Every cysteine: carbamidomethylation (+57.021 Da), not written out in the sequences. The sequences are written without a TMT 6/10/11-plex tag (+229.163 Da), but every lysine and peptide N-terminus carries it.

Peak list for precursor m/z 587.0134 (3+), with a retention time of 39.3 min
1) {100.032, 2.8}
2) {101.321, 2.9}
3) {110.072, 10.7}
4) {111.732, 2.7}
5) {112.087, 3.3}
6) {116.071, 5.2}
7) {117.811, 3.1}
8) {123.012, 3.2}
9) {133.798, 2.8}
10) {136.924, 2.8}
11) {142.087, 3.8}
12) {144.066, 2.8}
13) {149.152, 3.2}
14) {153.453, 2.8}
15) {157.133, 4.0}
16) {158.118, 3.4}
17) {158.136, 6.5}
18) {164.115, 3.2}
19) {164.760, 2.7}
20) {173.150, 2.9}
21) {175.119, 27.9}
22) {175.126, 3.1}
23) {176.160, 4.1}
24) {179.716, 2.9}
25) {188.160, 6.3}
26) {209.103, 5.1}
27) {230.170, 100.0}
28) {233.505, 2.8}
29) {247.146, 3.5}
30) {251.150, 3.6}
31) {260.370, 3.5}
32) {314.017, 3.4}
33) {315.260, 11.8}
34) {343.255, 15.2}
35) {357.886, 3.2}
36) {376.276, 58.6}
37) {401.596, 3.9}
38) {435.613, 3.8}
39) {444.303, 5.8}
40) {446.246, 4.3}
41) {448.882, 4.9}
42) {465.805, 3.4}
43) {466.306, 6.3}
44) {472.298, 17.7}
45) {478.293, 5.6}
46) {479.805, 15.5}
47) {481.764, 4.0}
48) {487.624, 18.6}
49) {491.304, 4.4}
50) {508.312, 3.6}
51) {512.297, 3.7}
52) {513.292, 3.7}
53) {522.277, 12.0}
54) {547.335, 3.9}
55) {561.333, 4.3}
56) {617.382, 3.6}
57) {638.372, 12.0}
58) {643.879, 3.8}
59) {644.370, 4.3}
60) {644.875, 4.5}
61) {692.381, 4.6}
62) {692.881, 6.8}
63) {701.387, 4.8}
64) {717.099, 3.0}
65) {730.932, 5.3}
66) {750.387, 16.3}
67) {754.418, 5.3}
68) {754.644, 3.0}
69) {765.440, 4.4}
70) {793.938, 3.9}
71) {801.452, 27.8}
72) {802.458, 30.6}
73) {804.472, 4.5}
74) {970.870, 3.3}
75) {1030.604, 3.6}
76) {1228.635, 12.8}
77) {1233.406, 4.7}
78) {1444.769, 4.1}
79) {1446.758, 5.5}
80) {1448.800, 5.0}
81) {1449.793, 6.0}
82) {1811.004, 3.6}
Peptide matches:
1) LEKEYFDK, almost certain
Mods: only the fixed ones | Calculated monoisotopic mass: 1758.0172 Da | Mass error: +0.7 ppm | Matched intensity: 40% | Bond coverage: 6 of 7 | Organism: Mus musculus | Order not fixed by the main ion series: K3-E4
Fragment ions: 230.170 = tag ion, 315.260 = a1, 343.255 = b1, 376.276 = y1, 444.303 = a2, 472.298 = b2, 479.805 = b4 2+, 491.304 = y2, 561.333 = b5 2+, 638.372 = y3, 644.370 = y6 2+, 644.875 = y6 2+ isotope, 692.381 = b7 2+, 692.881 = b7 2+ isotope

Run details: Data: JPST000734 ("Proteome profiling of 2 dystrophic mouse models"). The sample derives from Mus musculus. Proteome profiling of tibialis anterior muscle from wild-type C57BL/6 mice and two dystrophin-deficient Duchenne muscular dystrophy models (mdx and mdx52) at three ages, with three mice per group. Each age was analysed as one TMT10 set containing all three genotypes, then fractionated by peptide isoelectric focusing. Sample conditions: strain: C57BL/6 background; material: tibialis anterior muscle; health: mixed: healthy and Duchenne muscular dystrophy models; time: 80 weeks of age; multiplexed genotypes: wild type, mdx, mdx52 (3 mice each); fraction: IEF fraction 65. Peptides were generated by digestion with trypsin. The peptide ions were fragmented by HCD; the mass spectrometer was Q Exactive.